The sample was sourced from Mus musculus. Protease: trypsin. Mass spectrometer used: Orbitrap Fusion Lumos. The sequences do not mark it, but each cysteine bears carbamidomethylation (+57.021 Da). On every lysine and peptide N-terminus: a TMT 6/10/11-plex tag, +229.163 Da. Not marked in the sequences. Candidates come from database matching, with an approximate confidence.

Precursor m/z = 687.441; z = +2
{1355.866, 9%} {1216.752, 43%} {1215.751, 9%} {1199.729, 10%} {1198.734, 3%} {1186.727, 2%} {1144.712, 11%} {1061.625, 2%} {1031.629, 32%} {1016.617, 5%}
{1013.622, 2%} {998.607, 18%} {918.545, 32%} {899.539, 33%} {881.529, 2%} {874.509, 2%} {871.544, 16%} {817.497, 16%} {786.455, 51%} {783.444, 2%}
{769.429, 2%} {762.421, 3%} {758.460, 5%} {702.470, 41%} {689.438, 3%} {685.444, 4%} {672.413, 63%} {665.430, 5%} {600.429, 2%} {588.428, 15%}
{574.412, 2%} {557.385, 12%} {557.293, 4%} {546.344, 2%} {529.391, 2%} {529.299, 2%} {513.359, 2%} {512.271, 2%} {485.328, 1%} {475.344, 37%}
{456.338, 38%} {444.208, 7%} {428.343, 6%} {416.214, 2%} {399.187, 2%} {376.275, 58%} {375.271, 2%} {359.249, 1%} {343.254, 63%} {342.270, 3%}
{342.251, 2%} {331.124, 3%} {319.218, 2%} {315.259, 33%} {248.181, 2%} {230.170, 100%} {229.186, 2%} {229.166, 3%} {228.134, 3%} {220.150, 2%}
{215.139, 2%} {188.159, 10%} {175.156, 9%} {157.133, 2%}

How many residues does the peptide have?
It has 8 residues.

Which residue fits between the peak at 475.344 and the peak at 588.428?
A difference of 113.084 is observed; it matches leucine or isoleucine (L/I), residue mass 113.084.

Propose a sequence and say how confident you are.
  LLTDNIVK (secure, 99%)

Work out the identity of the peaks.
215.139	int. LT
228.134	int. NI
230.170	cleaved tag
315.259	a1+
331.124	int. TDN
343.254	b1+
359.249	y1-NH3+
376.275	y1+
428.343	a2+
444.208	int. LTDN
456.338	b2+
475.344	y2+
529.391	a3+
557.385	b3+
588.428	y3+
672.413	b4+
685.444	y4-NH3+
702.470	y4+
758.460	a5+
769.429	b5-NH3+
786.455	b5+
817.497	y5+
871.544	a6+
881.529	b6-H2O+
899.539	b6+
918.545	y6+
998.607	b7+
1013.622	y7-H2O+
1031.629	y7+

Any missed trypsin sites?
The peptide contains none.

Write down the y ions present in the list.
y1, y2, y3, y4, y5, y6 and y7.